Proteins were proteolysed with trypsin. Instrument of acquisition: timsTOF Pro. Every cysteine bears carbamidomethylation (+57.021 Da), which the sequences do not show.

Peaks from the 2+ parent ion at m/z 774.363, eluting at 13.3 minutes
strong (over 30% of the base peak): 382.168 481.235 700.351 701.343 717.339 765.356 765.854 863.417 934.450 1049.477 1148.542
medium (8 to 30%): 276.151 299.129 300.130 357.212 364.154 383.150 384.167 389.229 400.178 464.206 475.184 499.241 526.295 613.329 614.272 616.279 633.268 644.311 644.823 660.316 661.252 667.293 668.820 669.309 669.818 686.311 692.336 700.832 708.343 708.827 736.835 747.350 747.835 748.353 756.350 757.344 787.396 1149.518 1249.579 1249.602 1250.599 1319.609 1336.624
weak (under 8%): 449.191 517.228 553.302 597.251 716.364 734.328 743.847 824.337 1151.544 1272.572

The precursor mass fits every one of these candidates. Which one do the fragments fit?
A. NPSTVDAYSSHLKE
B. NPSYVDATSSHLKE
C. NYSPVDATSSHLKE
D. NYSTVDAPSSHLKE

Select A (NPSTVDAYSSHLKE). Count the b and y ions that match: 17 for A, 11 for B, 7 for C and 7 for D.

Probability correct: 99%
Peak assignments: y_2 = 276.151, b_3 = 299.129, b_4-H2O = 382.168, b_4-NH3 = 383.150, y_3 = 389.229, b_4 = 400.178, b_5-H2O = 481.235, b_5 = 499.241, y_4 = 526.295, b_6-NH3 = 597.251, y_5 = 613.329, b_6 = 614.272, b_7-H2O = 667.293, y_12++ = 668.820, y_6 = 700.351, b_13++ = 700.832, y_13-H2O++ = 708.343, y_13-NH3++ = 708.827, y_13++ = 717.339, precursor-H2O++ = 765.356, precursor-NH3++ = 765.854, y_7 = 863.417, y_8 = 934.450, y_9 = 1049.477, y_10 = 1148.542, y_11 = 1249.602, b_12 = 1272.572, y_12-NH3 = 1319.609, y_12 = 1336.624